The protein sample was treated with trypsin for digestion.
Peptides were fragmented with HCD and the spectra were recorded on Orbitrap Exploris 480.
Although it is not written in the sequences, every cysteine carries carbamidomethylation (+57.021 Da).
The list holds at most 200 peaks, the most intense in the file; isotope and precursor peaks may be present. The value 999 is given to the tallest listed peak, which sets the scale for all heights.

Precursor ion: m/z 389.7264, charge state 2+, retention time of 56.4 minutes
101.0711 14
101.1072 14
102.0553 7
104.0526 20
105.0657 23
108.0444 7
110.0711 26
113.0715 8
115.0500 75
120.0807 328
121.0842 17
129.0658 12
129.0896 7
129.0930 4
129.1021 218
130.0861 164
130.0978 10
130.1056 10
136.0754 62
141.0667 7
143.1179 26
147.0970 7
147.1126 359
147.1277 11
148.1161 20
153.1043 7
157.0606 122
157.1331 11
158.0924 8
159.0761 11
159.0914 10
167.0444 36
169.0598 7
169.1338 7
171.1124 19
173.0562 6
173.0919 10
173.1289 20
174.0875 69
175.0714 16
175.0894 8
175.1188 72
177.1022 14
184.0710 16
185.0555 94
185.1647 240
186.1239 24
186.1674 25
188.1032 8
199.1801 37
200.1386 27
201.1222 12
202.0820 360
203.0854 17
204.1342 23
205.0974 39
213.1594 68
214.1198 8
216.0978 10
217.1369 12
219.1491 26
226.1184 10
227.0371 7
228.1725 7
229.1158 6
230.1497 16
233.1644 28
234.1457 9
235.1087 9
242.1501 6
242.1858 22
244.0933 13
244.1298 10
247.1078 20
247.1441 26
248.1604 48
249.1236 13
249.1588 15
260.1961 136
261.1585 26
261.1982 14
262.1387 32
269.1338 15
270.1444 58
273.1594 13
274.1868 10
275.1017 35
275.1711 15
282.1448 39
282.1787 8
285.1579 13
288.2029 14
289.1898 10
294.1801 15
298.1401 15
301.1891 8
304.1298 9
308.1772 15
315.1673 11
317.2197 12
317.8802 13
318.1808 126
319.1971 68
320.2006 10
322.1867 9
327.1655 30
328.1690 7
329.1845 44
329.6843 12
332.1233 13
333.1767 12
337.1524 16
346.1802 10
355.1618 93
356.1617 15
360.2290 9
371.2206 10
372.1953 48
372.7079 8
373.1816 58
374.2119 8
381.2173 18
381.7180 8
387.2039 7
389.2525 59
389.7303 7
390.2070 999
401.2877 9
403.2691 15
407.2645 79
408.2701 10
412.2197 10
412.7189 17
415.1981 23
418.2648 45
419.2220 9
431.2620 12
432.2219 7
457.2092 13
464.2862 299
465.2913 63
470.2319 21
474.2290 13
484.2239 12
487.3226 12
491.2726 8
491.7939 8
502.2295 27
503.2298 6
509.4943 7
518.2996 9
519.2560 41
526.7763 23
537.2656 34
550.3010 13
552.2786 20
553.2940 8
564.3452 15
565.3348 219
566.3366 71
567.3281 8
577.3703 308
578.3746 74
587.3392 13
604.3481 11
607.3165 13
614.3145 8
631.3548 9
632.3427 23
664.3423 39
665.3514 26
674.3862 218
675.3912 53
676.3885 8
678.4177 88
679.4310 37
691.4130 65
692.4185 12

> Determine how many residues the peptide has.
7 residues long.

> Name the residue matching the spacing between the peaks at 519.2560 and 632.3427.
A difference of 113.0867 is observed; it matches leucine or isoleucine (L/I), residue mass 113.0841.

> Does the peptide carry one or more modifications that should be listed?
No reportable modification.

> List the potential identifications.
SNLGFLK, probability 99%

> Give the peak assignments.
* 202.0820 = b2
* 147.1126 = y1
* 120.0807 = imm. F
* 577.3703 = y5
* 464.2862 = y4
* 129.1021 = y1-H2O
* 674.3862 = y6-NH3
* 130.0861 = y1-NH3
* 260.1961 = y2
* 318.1808 = LGF internal
* 185.0555 = b2-NH3
* 355.1618 = b4-NH3
* 407.2645 = y3
* 578.3746 = y5 13C
* 174.0875 = a2
* 691.4130 = y6
* 465.2913 = y4 13C
* 389.2525 = y3-H2O
* 675.3912 = y6-NH3 13C
* 519.2560 = b5
* 205.0974 = GF internal
* 233.1644 = FL-CO internal
* 502.2295 = b5-NH3
* 261.1585 = FL internal
* 143.1179 = LG-CO internal
* 632.3427 = b6
* 242.1858 = y2-H2O
* 148.1161 = y1 13C
* 171.1124 = LG internal
* 381.2173 = prec-NH3++
* 203.0854 = b2 13C
* 121.0842 = imm. F 13C
* 184.0710 = b2-H2O
* 356.1617 = b4-NH3 13C
* 298.1401 = b3-NH3
* 261.1982 = y2 13C
* 101.1072 = imm. K
* 177.1022 = GF-CO internal
* 285.1579 = NLG internal
* 692.4185 = y6 13C
* 431.2620 = LGFL internal
* 604.3481 = a6
* 315.1673 = b3
* 130.1056 = y1-H2O 13C
* 289.1898 = y5++
* 408.2701 = y3 13C
* 676.3885 = y6-NH3 13C2
* 381.7180 = prec-NH3++ 13C
* 175.0894 = a2 13C
* 432.2219 = NLGF internal
* 503.2298 = b5-NH3 13C

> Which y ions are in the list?
y1, y2, y3, y4, y5 and y6.

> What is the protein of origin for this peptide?
Riboflavin synthase (DWX27_07860, A0A3E4ICT4, Bacteroides intestinalis), residues 69 to 75.

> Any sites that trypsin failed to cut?
None were missed.